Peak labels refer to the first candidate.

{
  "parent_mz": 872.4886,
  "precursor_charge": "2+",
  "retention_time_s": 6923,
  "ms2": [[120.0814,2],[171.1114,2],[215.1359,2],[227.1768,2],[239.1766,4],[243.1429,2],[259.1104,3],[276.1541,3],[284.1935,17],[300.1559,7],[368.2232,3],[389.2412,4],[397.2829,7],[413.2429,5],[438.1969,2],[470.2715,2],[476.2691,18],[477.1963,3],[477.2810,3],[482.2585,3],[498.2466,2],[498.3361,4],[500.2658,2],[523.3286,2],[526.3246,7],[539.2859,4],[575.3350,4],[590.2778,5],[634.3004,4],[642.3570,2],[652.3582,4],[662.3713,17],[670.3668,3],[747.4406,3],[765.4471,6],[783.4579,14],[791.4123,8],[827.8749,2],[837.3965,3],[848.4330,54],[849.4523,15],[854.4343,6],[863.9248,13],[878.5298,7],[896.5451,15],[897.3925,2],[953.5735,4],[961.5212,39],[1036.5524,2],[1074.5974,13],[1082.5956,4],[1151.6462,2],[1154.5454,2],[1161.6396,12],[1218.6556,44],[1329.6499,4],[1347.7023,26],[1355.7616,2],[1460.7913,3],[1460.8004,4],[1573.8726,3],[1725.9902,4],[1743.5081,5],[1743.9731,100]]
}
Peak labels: y(2) at 276.1541 | y(3) at 389.2412 | y(4) at 476.2691 | y(5) at 575.3350 | y(6) at 662.3713 | y(7) at 791.4123 | y(8) at 848.4330 | y(9) at 961.5212 | y(10) at 1074.5974 | y(11) at 1161.6396 | y(12) at 1218.6556 | y(13) at 1347.7023 | y(14) at 1460.7913 | y(15) at 1573.8726 | b(2) at 171.1114 | b(3) at 284.1935 | b(4) at 397.2829 | b(5) at 526.3246 | b(7) at 670.3668 | b(8) at 783.4579 | b(9) at 896.5451 | b(10) at 953.5735 | b(11) at 1082.5956 | b(14) at 1355.7616 | b(7)-18 at 652.3582 | b(8)-18 at 765.4471 | b(9)-18 at 878.5298 | b(12)-18 at 1151.6462 | prec at 1743.9731 | int IL at 227.1768 | int LEG at 300.1559
Peptide candidates:
1. GILLEGSLLGESVSLEK	confident
Elemental formula: C77H134N18O27
Monoisotopic mass: 1742.9666 Da
Precursor error: -2.3 ppm
Explained intensity: 77%
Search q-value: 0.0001
Residues whose order the peaks leave open: G1-I2, E16-K17

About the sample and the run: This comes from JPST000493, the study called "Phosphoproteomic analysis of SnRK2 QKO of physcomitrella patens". Conditions of this sample: organism: Physcomitrella patens. The peptides come from proteins digested with trypsin. Measured on TripleTOF 5600.